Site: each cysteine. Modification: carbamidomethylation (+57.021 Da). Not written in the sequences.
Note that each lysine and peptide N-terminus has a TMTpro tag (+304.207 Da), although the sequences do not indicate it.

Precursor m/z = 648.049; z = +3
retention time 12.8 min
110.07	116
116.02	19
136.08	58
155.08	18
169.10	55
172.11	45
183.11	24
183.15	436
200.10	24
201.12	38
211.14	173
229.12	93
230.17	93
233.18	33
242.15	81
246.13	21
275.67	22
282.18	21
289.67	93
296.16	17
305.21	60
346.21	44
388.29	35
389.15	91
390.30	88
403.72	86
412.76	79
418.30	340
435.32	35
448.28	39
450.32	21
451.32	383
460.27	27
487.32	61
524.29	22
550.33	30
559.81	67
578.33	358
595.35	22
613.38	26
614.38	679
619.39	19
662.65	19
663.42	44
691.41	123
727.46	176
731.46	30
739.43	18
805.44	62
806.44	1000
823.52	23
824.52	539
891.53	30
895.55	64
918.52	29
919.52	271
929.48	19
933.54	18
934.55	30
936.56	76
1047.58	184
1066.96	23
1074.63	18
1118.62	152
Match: ICLDLQAPLYK [0.99]
Calculated monoisotopic mass: 1941.1255 Da
Share of listed intensity explained: 82%
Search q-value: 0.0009
From protein: Platelet factor 4 (PF4, P02776)
Protein's organism: Homo sapiens
Stretches of unproven order: none
Interpreted peaks:
806.44: b4
614.38: y2
824.52: y4
183.15: int. PL-CO
451.32: y1
578.33: b2
418.30: b1
919.52: b5
1047.58: b6
727.46: y3
211.14: int. PL
1118.62: b7
691.41: b3
229.12: int. LD
389.15: int. CLD
390.30: a1
242.15: int. LQ
412.76: y4^2
895.55: y5
305.21: tag ion
136.08: imm Y
169.10: int. AP
172.11: int. QA-CO
663.42: a3
448.28: y5^2
201.12: int. LD-CO
550.33: a2
891.53: a5
200.10: int. QA
282.18: int. APL

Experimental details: Taxon: Homo sapiens. The sample: run type: fraction series; material: spinal cord tissue; extract: high-pH reversed-phase peptide fraction; fraction: 25. Protein digestion was performed with trypsin. Fragmentation was carried out by HCD, with Orbitrap Astral as the instrument.